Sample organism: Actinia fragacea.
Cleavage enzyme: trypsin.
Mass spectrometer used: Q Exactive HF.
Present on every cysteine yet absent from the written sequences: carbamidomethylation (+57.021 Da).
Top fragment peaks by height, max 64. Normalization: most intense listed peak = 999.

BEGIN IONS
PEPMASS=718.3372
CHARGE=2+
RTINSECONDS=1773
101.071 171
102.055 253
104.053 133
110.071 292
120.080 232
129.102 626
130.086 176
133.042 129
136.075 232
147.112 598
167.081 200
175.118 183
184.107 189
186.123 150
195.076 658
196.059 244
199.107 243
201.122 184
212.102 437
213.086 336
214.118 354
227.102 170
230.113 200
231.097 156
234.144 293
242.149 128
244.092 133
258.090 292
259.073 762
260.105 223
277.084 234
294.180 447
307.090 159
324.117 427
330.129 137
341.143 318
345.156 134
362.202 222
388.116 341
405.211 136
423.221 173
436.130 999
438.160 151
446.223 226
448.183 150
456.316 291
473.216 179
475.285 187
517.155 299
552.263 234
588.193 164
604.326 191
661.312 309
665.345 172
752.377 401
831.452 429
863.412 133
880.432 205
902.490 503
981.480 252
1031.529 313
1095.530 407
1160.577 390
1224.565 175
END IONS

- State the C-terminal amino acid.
  Lysine, i.e. K.

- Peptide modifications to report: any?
  No, none.

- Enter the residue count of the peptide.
  12 residues.

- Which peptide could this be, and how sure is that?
  NPENTQSIEEFK
Posterior probability: 99%

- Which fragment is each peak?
  101.071,Q immonium
102.055,E immonium
120.080,F immonium
129.102,y1-H2O
130.086,y1-NH3
147.112,y1
184.107,a2
195.076,b2-NH3
212.102,b2
294.180,y2
324.117,b3-NH3
341.143,b3
405.211,y3-H2O
423.221,y3
438.160,b4-NH3
552.263,y4
661.312,y11^2+
665.345,y5
752.377,y6
863.412,y7-NH3
880.432,y7
981.480,y8
1095.530,y9
1224.565,y10

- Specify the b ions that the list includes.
  b2 and b3.

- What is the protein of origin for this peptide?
  Endoplasmic reticulum resident protein 44-like (LOC116306711, A0A6P8IZQ9, Actinia tenebrosa), residues 263 to 274.